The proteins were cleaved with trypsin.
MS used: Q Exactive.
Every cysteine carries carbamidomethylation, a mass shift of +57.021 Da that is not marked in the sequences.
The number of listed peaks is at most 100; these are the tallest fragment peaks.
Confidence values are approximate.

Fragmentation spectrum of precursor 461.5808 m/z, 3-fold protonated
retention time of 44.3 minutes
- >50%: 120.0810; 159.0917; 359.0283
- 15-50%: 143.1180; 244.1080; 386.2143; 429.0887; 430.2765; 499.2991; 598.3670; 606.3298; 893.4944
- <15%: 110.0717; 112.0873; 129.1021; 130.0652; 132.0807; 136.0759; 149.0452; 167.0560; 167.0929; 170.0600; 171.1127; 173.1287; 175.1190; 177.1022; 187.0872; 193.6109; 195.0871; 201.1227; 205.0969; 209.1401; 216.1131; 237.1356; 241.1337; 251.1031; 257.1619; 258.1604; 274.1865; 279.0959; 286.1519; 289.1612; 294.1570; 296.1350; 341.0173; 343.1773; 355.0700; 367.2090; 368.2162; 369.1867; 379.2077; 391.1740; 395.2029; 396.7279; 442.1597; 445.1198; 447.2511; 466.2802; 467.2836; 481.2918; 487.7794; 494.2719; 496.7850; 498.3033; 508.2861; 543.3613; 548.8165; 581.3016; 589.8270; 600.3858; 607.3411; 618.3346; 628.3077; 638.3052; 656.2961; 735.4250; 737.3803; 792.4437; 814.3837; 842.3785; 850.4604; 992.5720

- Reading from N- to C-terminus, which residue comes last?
  Residue: arginine (R).

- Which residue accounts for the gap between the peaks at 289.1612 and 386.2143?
  A gap of 97.0531 fits proline (P), residue mass 97.0528.

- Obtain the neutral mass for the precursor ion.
  Using (m/z − 1.00728) × 3, the mass is 1381.721 Da.

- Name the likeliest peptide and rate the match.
  FGWVTGHVLPGGR (confidence 99%)

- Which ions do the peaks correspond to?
    110.0717 Imm-H
  112.0873 Imm-R-NH3
  120.0810 Imm-F
  159.0917 Imm-W
  167.0929 internal GH-CO
  173.1287 internal VT-CO
  175.1190 y1
  177.1022 a2
  187.0872 b2-H2O
  193.6109 y4++
  195.0871 internal GH
  201.1227 internal VT
  205.0969 b2
  209.1401 internal HV-CO
  216.1131 internal GW-CO
  237.1356 internal HV
  244.1080 internal GW
  289.1612 y3
  294.1570 internal GHV
  296.1350 internal TGH
  343.1773 internal GWV
  368.2162 y7++
  369.1867 y4-NH3
  386.2143 y4
  391.1740 b3
  395.2029 internal VTGH
  396.7279 y8++
  447.2511 y9++
  487.7794 y10-H2O++
  496.7850 y10++
  499.2991 y5
  589.8270 y11++
  598.3670 y6
  618.3346 y12++
  735.4250 y7
  792.4437 y8
  893.4944 y9
  992.5720 y10

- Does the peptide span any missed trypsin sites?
  None.

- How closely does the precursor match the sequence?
  The calculated value is m/z 461.5824, and the resulting error is -3.6 ppm.

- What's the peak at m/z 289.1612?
  m/z 289.1612 is y3: the last 3 residues (GGR), charge 1+.